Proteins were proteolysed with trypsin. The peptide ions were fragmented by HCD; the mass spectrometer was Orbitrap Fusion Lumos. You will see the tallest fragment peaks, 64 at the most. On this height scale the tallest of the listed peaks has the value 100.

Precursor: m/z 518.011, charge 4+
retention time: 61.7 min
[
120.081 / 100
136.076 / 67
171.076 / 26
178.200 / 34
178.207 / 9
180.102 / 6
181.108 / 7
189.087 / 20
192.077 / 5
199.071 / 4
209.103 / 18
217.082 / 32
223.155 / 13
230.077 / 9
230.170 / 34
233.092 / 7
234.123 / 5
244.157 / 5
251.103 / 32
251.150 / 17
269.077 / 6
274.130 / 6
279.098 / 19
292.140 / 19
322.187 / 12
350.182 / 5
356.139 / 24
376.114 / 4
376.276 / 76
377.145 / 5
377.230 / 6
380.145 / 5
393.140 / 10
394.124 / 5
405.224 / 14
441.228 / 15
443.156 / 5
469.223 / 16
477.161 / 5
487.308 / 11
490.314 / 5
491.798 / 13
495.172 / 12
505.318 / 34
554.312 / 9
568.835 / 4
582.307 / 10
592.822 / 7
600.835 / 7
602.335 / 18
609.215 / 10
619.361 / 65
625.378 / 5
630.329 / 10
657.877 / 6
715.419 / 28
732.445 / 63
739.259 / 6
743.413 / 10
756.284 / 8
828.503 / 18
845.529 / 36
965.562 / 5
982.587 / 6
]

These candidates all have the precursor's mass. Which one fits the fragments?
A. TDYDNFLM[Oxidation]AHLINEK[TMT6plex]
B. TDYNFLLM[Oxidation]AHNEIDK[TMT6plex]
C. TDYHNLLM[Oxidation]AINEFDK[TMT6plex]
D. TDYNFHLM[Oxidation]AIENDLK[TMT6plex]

TDYDNFLM[Oxidation]AHLINEK[TMT6plex], labeled A. b and y ions that find a matching peak: 13 for A, 3 for B, 4 for C and 3 for D.

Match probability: 0.99
Fragment matches: 120.081 -> imm. F, 136.076 -> imm. Y, 181.108 -> int AH-CO, 189.087 -> a2, 199.071 -> b2-H2O, 209.103 -> int AH, 217.082 -> b2, 223.155 -> int HL-CO, 230.077 -> int DN, 230.170 -> tag ion, 244.157 -> y2-H2O 2+, 251.103 -> int DY-CO, 251.150 -> int HL, 279.098 -> int DY, 322.187 -> int AHL, 356.139 -> int M[Oxidation]AH, 376.276 -> y1, 377.145 -> int DNF, 380.145 -> b3, 393.140 -> int YDN, 394.124 -> int DYD, 469.223 -> int LM[Oxidation]AH, 477.161 -> b4-H2O, 487.308 -> y2-H2O, 491.798 -> y6 2+, 495.172 -> b4, 505.318 -> y2, 568.835 -> y8-CH4SO 2+, 600.835 -> y8 2+, 602.335 -> y3-NH3, 609.215 -> b5, 619.361 -> y3, 715.419 -> y4-NH3, 732.445 -> y4, 739.259 -> b6-NH3, 756.284 -> b6, 828.503 -> y5-NH3, 845.529 -> y5, 965.562 -> y6-NH3, 982.587 -> y6